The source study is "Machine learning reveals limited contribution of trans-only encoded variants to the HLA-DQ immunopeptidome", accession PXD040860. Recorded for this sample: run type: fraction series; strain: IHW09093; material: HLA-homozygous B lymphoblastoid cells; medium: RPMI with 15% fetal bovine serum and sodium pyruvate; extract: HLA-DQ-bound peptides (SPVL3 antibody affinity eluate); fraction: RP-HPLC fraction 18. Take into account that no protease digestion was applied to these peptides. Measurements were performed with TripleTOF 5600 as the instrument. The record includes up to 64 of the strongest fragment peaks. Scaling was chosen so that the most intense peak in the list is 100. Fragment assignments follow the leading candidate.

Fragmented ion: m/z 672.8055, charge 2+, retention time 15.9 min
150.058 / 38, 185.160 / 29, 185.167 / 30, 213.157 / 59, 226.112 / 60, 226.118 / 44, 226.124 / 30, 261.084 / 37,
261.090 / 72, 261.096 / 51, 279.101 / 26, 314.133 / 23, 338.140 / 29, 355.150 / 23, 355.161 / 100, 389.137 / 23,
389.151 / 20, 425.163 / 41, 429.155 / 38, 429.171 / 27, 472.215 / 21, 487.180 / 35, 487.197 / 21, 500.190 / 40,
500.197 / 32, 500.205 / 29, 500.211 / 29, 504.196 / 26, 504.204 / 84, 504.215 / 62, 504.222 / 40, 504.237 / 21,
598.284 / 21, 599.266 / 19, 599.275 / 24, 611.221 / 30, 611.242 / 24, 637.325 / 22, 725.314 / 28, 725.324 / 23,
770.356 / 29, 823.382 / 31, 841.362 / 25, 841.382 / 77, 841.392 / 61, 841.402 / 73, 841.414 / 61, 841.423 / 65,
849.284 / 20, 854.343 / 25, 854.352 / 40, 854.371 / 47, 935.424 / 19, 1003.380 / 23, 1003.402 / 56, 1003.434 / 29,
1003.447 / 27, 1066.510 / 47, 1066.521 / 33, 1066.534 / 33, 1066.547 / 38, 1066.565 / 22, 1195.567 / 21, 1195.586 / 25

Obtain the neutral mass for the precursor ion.
1343.596 Da, where the mass equals 2 times (m/z − 1.00728).

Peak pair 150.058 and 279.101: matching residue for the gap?
Between the peaks lies a gap of 129.043, matching glutamate (E), for which the residue mass is 129.043.

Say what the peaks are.
150.058 y1+, 279.101 y2+, 504.215 y4+, 1003.402 y9+, 213.157 b2+, 770.356 b7+, 841.392 b8+, 1066.510 b10+, 261.090 y2-H2O+, 389.151 y3-H2O+, 487.180 y4-NH3+, 637.325 b6-H2O+, 823.382 b8-H2O+, 185.167 a2+, 314.133 int(PDT), 355.161 int(PQE), 429.155 int(PDTD), 500.197 int(PDTDA)

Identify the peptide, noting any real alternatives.
VIEPDTDAPQEM (0.99)

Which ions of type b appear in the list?
b2, b7, b8 and b10.

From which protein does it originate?
Putative protein FAM10A4 (ST13P4, Q8IZP2), residues 84 to 95 (other genes whose proteins hold it: 2).